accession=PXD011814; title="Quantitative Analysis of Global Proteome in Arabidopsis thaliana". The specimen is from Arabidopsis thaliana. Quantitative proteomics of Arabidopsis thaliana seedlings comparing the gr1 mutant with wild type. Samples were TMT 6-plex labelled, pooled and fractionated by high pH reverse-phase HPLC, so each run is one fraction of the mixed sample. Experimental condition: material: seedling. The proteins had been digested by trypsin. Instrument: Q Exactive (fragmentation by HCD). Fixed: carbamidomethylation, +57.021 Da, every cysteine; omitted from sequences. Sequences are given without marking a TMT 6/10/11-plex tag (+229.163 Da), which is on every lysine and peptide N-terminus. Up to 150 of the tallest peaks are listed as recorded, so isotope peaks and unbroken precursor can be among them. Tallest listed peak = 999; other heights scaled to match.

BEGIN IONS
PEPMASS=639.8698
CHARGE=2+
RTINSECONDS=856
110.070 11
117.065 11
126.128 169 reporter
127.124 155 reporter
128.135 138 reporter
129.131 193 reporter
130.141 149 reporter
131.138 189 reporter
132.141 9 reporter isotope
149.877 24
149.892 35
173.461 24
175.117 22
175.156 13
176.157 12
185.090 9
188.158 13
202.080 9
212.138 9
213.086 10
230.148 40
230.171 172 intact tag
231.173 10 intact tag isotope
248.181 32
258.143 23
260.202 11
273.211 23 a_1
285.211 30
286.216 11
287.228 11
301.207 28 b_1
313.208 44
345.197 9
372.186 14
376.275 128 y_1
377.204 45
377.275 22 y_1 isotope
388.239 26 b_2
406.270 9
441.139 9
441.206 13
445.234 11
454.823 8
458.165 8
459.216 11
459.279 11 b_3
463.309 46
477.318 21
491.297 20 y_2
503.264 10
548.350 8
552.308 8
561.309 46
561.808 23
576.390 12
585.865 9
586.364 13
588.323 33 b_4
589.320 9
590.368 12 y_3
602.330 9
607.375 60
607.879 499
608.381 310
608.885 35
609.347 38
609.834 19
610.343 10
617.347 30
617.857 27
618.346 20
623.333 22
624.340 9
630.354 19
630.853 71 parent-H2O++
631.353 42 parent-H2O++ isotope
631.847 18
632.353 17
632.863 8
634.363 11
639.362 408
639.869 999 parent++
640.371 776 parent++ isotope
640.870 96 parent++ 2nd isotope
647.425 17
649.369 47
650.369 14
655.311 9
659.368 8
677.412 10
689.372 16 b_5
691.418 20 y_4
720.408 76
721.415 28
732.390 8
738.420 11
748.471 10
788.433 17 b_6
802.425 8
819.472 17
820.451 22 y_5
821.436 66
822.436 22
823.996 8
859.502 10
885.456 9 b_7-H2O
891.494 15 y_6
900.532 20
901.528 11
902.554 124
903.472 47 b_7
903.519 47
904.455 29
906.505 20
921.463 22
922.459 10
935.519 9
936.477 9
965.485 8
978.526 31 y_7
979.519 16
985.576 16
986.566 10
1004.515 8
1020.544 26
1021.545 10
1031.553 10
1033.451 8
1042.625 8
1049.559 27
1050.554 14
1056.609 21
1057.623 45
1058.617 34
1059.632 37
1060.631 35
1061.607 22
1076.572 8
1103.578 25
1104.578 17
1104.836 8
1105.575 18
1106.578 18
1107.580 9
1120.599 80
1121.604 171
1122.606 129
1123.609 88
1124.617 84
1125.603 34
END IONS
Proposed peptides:
  ASAETVDK, 0.99
Chemical formula: C49[13C]8H97N11[15N]2O19
Error: +1.4 ppm
Neutral mass: 1277.725 Da